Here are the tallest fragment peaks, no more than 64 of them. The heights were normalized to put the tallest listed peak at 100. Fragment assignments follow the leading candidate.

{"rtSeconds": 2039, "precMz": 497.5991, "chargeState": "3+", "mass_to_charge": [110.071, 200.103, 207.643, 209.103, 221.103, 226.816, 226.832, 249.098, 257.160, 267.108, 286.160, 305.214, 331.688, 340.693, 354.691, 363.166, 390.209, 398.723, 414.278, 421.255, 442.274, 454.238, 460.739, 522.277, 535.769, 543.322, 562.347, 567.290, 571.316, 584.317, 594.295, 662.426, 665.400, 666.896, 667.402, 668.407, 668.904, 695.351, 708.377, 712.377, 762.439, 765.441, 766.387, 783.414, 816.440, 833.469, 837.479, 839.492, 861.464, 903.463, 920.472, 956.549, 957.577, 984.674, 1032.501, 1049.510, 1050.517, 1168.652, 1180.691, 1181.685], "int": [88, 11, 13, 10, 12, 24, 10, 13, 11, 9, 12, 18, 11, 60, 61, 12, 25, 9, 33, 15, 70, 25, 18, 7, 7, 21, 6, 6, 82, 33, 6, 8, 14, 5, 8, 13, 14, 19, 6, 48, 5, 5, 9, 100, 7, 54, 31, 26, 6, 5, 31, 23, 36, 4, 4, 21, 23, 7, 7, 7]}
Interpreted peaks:
421.255  y3
584.317  y4
712.377  y5
783.414  y6
920.472  y7
460.739  y7^2+
1049.510  y8
442.274  b1
571.316  b2
286.160  b2^2+
708.377  b3
354.691  b3^2+
390.209  b4^2+
454.238  b5^2+
535.769  b6^2+
257.160  y2-NH3
567.290  y4-NH3
695.351  y5-NH3
766.387  y6-NH3
414.278  a1
543.322  a2
200.103  int. AQ
209.103  int. HA
249.098  int. EH-H2O
267.108  int. EH
363.166  int. AQY
110.071  immonium H
305.214  whole tag
1050.517  y8 13C
Candidates:
#1 [TMTpro]-HEHAQYFVR: 99%
Elemental formula: C62[13C]7H100N18[15N]2O17 | Calculated monoisotopic mass: 1489.7751 Da | Intensity explained: 65% | Backbone bonds with an ion: 6 of 8 | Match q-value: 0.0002 | Precursor neutral mass: 1489.775 Da | Residues the ladder does not order: F7-R9

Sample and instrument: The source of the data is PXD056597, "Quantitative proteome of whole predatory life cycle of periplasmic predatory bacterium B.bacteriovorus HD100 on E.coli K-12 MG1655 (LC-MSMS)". The sample was prepared from Bdellovibrio bacteriovorus HD100. The sample: strain: HD100 and K-12 MG1655; material: cell pellet; genotype: wild type; medium: Ca/HEPES buffer. Proteins were subjected to digestion with trypsin. Instrument = Orbitrap Fusion Lumos.